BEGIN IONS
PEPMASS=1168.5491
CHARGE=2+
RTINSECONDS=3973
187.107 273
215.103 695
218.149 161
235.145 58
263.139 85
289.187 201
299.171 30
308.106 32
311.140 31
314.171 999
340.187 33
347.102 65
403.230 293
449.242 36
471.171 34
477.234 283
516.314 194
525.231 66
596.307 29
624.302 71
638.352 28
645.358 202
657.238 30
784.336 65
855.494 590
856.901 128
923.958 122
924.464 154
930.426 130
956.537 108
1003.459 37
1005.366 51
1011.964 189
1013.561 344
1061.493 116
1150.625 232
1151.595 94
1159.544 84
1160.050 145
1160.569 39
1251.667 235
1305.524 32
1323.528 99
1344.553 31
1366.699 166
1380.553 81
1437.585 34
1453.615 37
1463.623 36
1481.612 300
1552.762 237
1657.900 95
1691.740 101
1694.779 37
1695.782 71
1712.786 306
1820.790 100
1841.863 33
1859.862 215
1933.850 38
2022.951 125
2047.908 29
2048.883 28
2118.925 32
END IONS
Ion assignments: 218.149: y2, 289.187: y3, 403.230: y4, 516.314: y5, 645.358: y6, 855.494: y8, 956.537: y9, 1013.561: y10, 1150.625: y11, 1251.667: y12, 1366.699: y13, 1552.762: y15, 1712.786: y16, 856.901: y16 2+, 1859.862: y17, 930.426: y17 2+, 1011.964: y18 2+, 1061.493: y19 2+, 215.103: b2, 314.171: b3, 477.234: b4, 624.302: b5, 784.336: b6, 1323.528: b11, 1380.553: b12, 1481.612: b13, 1691.740: b15, 1820.790: b16, 1933.850: b17, 2047.908: b18, 2118.925: b19, 1694.779: y16-H2O, 1695.782: y16-NH3, 1841.863: y17-H2O, 1003.459: y18-NH3 2+, 1305.524: b11-H2O, 187.107: a2, 449.242: a4, 596.307: a5, 1159.544: parent-H2O 2+, 235.145: internal VY-CO, 263.139: internal VY, 299.171: internal LNA, 308.106: internal FC[Carbamidomethyl], 311.140: internal YF, 340.187: internal PIE, 347.102: internal C[Carbamidomethyl]AD, 471.171: internal YFC[Carbamidomethyl], 638.352: internal PIELNA, 1160.050: parent-H2O 2+ isotope
Likeliest peptide: DVVYFC[Carbamidomethyl]ADDTHGTPIELNAAK, 99%
PTMs: carbamidomethylation on C6
Elemental formula: C102H154N26O35S
Error: +2.0 ppm
Matched intensity: 90%
Bonds covered: 16 of 20
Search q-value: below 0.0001
Source protein: Methionine--tRNA ligase (metG, Q1D8K2)
Protein positions: 42-62
Stretches of unproven order: D1-V2, A7-D8, P14-I15, A20-K21

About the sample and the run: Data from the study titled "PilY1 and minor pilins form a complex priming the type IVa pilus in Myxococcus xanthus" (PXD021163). The origin of the sample is Myxococcus xanthus DK 1622. The digesting enzyme was trypsin. Data acquired on Q Exactive.